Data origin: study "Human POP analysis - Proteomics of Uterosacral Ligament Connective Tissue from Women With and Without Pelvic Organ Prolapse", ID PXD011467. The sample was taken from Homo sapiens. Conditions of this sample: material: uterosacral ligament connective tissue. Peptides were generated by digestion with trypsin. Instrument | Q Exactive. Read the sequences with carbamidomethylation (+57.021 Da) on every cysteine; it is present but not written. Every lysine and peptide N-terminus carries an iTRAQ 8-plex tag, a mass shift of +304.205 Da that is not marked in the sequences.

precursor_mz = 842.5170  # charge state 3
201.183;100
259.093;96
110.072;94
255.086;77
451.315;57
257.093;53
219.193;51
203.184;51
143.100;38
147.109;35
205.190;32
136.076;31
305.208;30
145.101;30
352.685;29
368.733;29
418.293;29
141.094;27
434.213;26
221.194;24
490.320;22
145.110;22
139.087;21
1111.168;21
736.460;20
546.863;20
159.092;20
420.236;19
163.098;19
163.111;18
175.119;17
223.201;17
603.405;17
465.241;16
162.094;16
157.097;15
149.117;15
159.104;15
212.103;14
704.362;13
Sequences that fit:
- LKEILLQVEDERK | probable, 90%
Chemical formula: C92[13C]21H197N28[15N]3O32 | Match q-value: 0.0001 | Protein: Myosin-11 (MYH11, P35749)
Matched peaks:
201.183;100 [none]
259.093;96 [none]
110.072;94 [none]
255.086;77 [none]
451.315;57 [y1]
257.093;53 [none]
219.193;51 [none]
203.184;51 [none]
143.100;38 [none]
147.109;35 [none]
205.190;32 [none]
136.076;31 [none]
305.208;30 [cleaved tag]
145.101;30 [none]
352.685;29 [none]
368.733;29 [y3++]
418.293;29 [b1]
141.094;27 [none]
434.213;26 [none]
221.194;24 [none]
490.320;22 [b3++]
145.110;22 [none]
139.087;21 [none]
1111.168;21 [none]
736.460;20 [y3]
546.863;20 [b4++]
159.092;20 [none]
420.236;19 [none]
163.098;19 [none]
163.111;18 [none]
175.119;17 [none]
223.201;17 [none]
603.405;17 [b5++]
465.241;16 [none]
162.094;16 [none]
157.097;15 [none]
149.117;15 [none]
159.104;15 [none]
212.103;14 [none]
704.362;13 [none]